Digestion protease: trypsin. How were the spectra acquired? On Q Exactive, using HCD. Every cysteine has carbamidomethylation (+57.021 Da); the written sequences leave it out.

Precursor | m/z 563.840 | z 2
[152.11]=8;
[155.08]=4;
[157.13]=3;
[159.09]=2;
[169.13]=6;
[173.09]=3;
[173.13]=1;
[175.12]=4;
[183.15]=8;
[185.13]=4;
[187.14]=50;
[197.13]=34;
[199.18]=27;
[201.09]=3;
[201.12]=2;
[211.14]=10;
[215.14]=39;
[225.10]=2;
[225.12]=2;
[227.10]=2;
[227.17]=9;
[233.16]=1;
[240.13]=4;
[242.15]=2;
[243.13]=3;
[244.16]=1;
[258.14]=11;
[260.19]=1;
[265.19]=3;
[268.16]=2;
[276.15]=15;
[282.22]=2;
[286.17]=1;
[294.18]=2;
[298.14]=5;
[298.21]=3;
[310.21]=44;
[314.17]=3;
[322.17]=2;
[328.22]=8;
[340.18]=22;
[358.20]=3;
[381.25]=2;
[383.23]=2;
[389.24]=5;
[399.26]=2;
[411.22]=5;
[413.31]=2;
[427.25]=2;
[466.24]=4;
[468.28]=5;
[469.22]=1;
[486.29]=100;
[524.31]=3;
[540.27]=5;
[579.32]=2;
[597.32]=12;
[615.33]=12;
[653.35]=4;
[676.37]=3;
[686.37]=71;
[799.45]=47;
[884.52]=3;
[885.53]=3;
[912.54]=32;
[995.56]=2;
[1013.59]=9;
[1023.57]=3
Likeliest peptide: LTLIAEPLEK, 99%
PTMs: none
Intensity explained: 88%
Bonds covered: 8 of 9
Observed mass: 1125.665 Da
Order not fixed by the main ion series: E9-K10
Annotated peaks:
- y_2, 276.15
- y_3, 389.24
- y_4, 486.29
- y_5, 615.33
- y_6, 686.37
- y_7, 799.45
- y_8, 912.54
- y_9, 1013.59
- b_2, 215.14
- b_3, 328.22
- y_2-18, 258.14
- y_4-18, 468.28
- y_5-18, 597.32
- y_9-18, 995.56
- b_2-18, 197.13
- b_3-18, 310.21
- a_2, 187.14
- internal-IA-28, 157.13
- internal-AE-28, 173.09
- internal-PL-28, 183.15
- internal-IA, 185.13
- internal-LI-28, 199.18
- internal-AE, 201.09
- internal-PL, 211.14
- internal-LE-18, 225.12
- internal-EP, 227.10
- internal-LI, 227.17
- internal-LE, 243.13
- internal-AEP, 298.14
- internal-LIA, 298.21
- internal-IAE, 314.17
- internal-EPL-18, 322.17
- internal-EPL, 340.18
- internal-TLIA, 399.26
- internal-IAEP, 411.22
- internal-LIAE, 427.25
- internal-EPLE, 469.22